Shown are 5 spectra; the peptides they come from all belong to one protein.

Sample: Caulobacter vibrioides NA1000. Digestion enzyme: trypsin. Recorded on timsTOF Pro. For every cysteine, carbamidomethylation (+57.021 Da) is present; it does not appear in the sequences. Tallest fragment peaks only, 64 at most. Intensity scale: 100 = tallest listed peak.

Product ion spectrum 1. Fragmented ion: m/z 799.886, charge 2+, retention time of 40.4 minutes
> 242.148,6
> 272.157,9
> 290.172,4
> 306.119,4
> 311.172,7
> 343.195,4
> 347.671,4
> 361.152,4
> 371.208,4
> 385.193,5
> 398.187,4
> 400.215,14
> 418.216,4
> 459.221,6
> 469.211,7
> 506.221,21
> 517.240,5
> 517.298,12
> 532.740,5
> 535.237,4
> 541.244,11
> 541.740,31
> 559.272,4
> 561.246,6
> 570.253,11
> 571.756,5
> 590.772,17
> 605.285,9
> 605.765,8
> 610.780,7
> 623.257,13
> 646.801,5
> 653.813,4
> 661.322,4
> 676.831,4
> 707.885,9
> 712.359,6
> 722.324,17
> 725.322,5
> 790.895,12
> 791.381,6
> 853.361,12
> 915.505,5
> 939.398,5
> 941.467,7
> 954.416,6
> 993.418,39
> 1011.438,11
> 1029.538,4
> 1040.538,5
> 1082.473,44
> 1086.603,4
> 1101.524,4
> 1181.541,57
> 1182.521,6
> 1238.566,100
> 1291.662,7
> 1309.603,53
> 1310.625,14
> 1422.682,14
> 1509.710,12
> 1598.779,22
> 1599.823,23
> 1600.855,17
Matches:
- DAHPMAVMTGAVGALSA: firm
Marked peaks: y3+ = 290.172; y6+ = 517.298; b6+ = 623.257; b7+ = 722.324; b8+ = 853.361; b9+ = 954.416; b10+ = 1011.438; b10++ = 506.221; b11+ = 1082.473; b11++ = 541.740; b12+ = 1181.541; b13+ = 1238.566; b14+ = 1309.603; b15+ = 1422.682; b16+ = 1509.710; y3-H2O+ = 272.157; y4-H2O+ = 343.195; y5-H2O+ = 400.215; y12-H2O+ = 1029.538; b3-H2O+ = 306.119; b10-H2O+ = 993.418; b11-H2O++ = 532.740; b13-H2O++ = 610.780; prec-NH3++ = 791.381; internal GAL = 242.148; internal MTGA = 361.152

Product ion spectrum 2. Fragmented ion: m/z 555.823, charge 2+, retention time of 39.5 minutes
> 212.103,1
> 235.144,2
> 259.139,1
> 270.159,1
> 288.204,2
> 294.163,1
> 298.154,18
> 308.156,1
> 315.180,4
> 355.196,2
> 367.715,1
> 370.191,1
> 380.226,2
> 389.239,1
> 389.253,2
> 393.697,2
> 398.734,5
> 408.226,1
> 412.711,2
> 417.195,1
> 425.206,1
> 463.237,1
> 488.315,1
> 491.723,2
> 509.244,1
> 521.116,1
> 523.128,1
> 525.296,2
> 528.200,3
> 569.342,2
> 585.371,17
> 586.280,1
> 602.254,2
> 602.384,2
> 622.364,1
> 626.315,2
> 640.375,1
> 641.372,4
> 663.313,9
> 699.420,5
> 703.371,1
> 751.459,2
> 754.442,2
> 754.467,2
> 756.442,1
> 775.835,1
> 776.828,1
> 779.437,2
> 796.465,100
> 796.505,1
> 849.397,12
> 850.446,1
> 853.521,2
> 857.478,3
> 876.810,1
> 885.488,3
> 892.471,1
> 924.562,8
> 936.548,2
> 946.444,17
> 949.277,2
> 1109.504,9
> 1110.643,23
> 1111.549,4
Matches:
- WKPNPVLTR: firm
Marked peaks: y3+ = 389.253; y4+ = 488.315; y5+ = 585.371; y6+ = 699.420; y7+ = 796.465; y7++ = 398.734; y8+ = 924.562; b2+ = 315.180; b8+ = 936.548; y2-NH3+ = 259.139; y7-NH3+ = 779.437; b2-NH3+ = 298.154; b4-NH3+ = 509.244; prec+ = 1110.643; internal PN = 212.103; internal PNPV = 408.226

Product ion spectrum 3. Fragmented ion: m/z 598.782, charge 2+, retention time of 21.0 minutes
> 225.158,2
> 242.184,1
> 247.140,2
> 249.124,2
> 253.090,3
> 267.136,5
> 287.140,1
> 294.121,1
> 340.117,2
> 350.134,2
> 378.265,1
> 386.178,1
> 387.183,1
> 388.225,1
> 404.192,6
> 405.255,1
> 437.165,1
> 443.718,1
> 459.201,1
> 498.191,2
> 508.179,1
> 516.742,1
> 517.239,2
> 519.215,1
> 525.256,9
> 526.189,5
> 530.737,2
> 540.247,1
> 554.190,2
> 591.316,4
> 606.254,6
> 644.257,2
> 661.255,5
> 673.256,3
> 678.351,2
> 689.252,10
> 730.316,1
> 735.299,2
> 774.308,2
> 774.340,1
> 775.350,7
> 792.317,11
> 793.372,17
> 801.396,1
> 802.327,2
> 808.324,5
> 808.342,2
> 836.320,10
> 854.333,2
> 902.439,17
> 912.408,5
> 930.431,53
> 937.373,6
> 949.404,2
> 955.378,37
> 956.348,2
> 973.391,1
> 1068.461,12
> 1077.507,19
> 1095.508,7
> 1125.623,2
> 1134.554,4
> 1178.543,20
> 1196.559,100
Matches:
- KIYGESDHFT: firm
Marked peaks: y2+ = 267.136; y3+ = 404.192; y4+ = 519.215; y5+ = 606.254; y6+ = 735.299; y7+ = 792.317; y8+ = 955.378; y9+ = 1068.461; b2+ = 242.184; b3+ = 405.255; b5+ = 591.316; b6+ = 678.351; b7+ = 793.372; b8+ = 930.431; b9+ = 1077.507; y2-H2O+ = 249.124; y3-H2O+ = 386.178; y7-H2O+ = 774.308; y8-H2O+ = 937.373; b2-NH3+ = 225.158; b3-NH3+ = 388.225; b7-H2O+ = 775.350; b8-H2O+ = 912.408; b9-NH3++ = 530.737; a8+ = 902.439; prec+ = 1196.559; internal YGE = 350.134; internal YGES = 437.165

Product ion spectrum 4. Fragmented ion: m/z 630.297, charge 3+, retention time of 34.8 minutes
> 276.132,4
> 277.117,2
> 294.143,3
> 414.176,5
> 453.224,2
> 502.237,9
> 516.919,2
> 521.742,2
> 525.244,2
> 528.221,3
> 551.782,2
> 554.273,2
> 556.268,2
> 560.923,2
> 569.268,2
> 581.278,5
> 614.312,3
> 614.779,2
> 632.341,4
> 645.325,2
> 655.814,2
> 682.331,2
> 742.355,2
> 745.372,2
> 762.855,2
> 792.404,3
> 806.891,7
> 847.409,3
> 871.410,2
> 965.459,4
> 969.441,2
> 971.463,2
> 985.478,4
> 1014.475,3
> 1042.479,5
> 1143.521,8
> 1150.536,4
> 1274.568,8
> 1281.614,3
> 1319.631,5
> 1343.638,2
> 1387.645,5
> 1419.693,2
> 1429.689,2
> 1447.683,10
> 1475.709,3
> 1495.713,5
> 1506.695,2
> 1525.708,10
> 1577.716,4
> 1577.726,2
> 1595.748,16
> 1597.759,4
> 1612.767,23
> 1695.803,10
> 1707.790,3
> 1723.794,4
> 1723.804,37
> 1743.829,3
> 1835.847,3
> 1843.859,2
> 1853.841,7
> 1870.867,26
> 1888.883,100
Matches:
- FEHNITYHTMLHAQF: firm
Marked peaks: y2+ = 294.143; y4+ = 502.237; y7+ = 847.409; y12+ = 1475.709; y13+ = 1612.767; y13++ = 806.891; y14++ = 871.410; y14+++ = 581.278; b2+ = 277.117; b3+ = 414.176; b4+ = 528.221; b6+ = 742.355; b8+ = 1042.479; b8++ = 521.742; b9+ = 1143.521; b10+ = 1274.568; b11+ = 1387.645; b12++ = 762.855; b13+ = 1595.748; b14+ = 1723.804; y2-H2O+ = 276.132; y11-H2O+ = 1343.638; b12-H2O+ = 1506.695; b13-H2O+ = 1577.726; a8+ = 1014.475; a14+ = 1695.803; prec+ = 1888.883; internal MLHA = 453.224

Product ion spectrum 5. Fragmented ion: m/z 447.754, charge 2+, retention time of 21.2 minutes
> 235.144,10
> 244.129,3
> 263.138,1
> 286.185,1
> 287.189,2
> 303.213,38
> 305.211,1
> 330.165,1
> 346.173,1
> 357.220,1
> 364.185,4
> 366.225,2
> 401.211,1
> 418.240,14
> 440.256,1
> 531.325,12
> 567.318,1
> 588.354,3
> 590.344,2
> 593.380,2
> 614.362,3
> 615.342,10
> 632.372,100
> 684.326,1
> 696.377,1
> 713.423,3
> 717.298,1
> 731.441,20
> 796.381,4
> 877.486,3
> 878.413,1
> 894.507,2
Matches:
- YVTLDKR: firm
Marked peaks: y2+ = 303.213; y3+ = 418.240; y4+ = 531.325; y5+ = 632.372; y6+ = 731.441; y6++ = 366.225; b2+ = 263.138; b3+ = 364.185; y2-NH3+ = 286.185; y3-NH3+ = 401.211; y5-H2O+ = 614.362; y5-NH3+ = 615.342; y6-H2O+ = 713.423; y6-H2O++ = 357.220; b3-H2O+ = 346.173; a2+ = 235.144; prec+ = 894.507; internal DK = 244.129; internal TLD = 330.165

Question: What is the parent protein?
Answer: Citrate synthase (CCNA_01983, A0A0H3C985).

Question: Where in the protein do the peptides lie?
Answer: KIYGESDHFT (32-41), FEHNITYHTMLHAQF (103-117), DAHPMAVMTGAVGALSA (127-143), WKPNPVLTR (209-217), YVTLDKR (420-426).

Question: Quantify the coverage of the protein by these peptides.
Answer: A total of 58 of 426 residues (14%).